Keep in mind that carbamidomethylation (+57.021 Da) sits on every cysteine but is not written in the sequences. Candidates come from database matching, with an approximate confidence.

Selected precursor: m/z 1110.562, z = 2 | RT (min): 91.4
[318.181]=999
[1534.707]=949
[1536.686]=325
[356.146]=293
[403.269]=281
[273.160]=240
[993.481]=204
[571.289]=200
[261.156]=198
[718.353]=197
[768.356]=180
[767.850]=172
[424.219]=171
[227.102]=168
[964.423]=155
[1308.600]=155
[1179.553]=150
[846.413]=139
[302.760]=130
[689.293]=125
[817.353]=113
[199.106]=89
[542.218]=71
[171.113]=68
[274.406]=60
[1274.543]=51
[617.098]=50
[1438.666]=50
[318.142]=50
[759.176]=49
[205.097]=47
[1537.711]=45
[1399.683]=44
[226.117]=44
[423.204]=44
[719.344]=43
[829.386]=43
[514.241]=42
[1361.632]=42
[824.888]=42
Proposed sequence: VRLGFLPEEWFQFFYNK
Reliability: probable, 90%
Modifications: none | Chemical formula: C111H150N24O25 | Backbone bonds with an ion: 9 of 16 | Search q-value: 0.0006 | Protein match: ATP synthase subunit b, mitochondrial (ATPsynB, Q94516) | Protein's organism: Drosophila melanogaster | Residues whose order the peaks leave open: V1-L6, P7-E8, N16-K17
Assignments:
261.156 → y2
318.181 → int(LGF)
356.146 → int(PEE)
423.204 → int(FQF)
424.219 → y3
571.289 → y4
689.293 → int(PEEWF)
718.353 → y5
767.850 → y11++
768.356 → y11++ iso1
817.353 → int(PEEWFQ)
829.386 → y6-NH3
846.413 → y6
993.481 → y7
1179.553 → y8
1308.600 → y9
1534.707 → y11

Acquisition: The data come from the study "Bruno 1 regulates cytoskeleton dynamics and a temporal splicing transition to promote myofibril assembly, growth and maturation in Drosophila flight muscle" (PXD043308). The analysed material came from Drosophila melanogaster. The sample: material: flight muscle. Enzyme used for proteolysis: trypsin. Fragment spectra were generated by HCD and measured on Q Exactive HF.